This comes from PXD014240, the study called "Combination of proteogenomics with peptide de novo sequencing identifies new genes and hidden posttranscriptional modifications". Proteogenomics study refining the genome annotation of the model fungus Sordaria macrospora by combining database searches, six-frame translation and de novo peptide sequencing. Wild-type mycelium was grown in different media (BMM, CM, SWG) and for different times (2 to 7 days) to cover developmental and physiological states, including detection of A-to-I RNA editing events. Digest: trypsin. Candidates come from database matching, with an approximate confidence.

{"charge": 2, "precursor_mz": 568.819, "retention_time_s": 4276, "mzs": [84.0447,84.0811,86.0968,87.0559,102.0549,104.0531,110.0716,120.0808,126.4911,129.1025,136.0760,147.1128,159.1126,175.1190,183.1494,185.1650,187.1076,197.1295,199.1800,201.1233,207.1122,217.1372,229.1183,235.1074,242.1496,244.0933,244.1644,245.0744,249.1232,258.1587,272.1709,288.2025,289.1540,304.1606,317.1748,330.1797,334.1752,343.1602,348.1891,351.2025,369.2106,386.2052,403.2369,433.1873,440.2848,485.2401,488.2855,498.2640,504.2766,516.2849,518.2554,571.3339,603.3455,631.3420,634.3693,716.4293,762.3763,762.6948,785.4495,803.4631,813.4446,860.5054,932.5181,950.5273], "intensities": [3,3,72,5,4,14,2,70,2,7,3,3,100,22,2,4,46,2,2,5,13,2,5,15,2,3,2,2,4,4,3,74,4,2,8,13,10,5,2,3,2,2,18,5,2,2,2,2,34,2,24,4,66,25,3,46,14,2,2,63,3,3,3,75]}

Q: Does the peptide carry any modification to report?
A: Nope.

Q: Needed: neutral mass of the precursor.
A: Take the m/z, subtract 1.00728, multiply what remains by 2, and you get 1135.623 Da.

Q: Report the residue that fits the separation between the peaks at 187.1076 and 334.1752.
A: The peaks are 147.0676 apart, matching phenylalanine (F) with residue mass 147.0684.

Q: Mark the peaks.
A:
  86.10 imm(L/I)
  120.08 imm(F)
  159.11 a2
  175.12 y1
  187.11 b2
  201.12 internal SL
  207.11 internal FS-28
  229.12 internal DL
  235.11 internal FS
  288.20 y2
  330.18 internal FSL-18
  334.18 b3
  348.19 internal FSL
  386.21 y3-17
  504.28 y4
  516.28 b5-18
  603.35 y5
  716.43 y6
  785.45 y7-18
  803.46 y7
  932.52 y8-18
  950.53 y8

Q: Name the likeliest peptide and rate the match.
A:
- SVFSLVTDLR	almost certain, 99%